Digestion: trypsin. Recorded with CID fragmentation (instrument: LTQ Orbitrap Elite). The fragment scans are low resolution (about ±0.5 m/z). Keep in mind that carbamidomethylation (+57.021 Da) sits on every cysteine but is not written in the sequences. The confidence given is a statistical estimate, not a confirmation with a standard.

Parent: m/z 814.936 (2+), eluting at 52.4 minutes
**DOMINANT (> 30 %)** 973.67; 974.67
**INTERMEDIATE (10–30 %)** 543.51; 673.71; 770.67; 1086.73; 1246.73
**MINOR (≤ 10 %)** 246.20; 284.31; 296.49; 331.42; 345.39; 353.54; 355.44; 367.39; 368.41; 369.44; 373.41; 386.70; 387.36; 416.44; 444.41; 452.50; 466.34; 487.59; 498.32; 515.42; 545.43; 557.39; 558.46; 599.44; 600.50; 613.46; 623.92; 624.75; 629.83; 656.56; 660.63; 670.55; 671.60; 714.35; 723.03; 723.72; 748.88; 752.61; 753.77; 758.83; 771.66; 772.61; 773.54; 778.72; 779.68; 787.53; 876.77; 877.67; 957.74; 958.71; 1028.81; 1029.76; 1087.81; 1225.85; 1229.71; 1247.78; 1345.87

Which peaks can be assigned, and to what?
y3 416.44, y4 545.43, y8 973.67, y8++ 487.59, y9 1086.73, y10 1246.73, y10++ 623.92, y11 1345.87, y11++ 673.71, y12++ 723.03, b3 284.31, b5 543.51, b6 656.56, y10-NH3 1229.71, a4 355.44, a5 515.42, y8 isotope 974.67, y9 isotope 1087.81, y10 isotope 1247.78

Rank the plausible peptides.
IAVVCIPSEDELKR (confidence 99%)

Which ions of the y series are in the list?
y3, y4, y8, y9, y10, y11 and y12.

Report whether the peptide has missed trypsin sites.
It contains 1, located after K13.

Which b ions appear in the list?
b3, b5 and b6.